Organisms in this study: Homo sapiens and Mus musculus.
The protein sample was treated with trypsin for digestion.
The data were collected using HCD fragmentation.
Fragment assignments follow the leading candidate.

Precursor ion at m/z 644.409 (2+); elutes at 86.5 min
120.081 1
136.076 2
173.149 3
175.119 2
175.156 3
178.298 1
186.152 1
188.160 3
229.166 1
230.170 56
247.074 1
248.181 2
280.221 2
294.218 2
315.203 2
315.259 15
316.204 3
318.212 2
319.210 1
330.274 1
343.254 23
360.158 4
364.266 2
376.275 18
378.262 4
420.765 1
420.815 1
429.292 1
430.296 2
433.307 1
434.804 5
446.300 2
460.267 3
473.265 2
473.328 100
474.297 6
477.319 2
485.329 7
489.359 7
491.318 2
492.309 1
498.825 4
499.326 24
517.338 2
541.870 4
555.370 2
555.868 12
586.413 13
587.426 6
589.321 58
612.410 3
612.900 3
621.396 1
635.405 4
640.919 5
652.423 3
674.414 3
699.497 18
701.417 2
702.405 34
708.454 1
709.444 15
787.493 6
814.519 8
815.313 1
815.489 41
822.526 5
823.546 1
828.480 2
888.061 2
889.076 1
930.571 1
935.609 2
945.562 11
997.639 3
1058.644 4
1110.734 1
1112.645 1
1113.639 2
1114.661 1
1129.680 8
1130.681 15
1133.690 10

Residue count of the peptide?
Peptide length = 7 residues.

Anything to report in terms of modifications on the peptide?
Yes, the peptide is modified: a TMT 6/10/11-plex tag on the N-terminus and a TMT 6/10/11-plex tag on K7.

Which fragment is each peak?
y1+ 376.28; y2+ 473.33; y3+ 586.41; y4+ 699.50; y5+ 814.52; y6+ 945.56; b1+ 343.25; b2+ 474.30; b3+ 589.32; b4+ 702.41; b5+ 815.49; a1+ 315.26; a2+ 446.30; a4+ 674.41; a5+ 787.49; parent-H2O++ 635.41; internal MD 247.07; internal MDL 360.16; cleaved tag 230.17

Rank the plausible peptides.
* [TMT6plex]-LMDLLPK[TMT6plex] | 0.90
* [TMT6plex]-IMDLLPK[TMT6plex] | 0.10
The I/L forms fit the peaks equally well.

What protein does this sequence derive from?
Cleavage and polyadenylation specificity factor subunit 6 (CPSF6, Q16630, Homo sapiens), residues 140 to 146 (not unique: other genes encoding it, 2).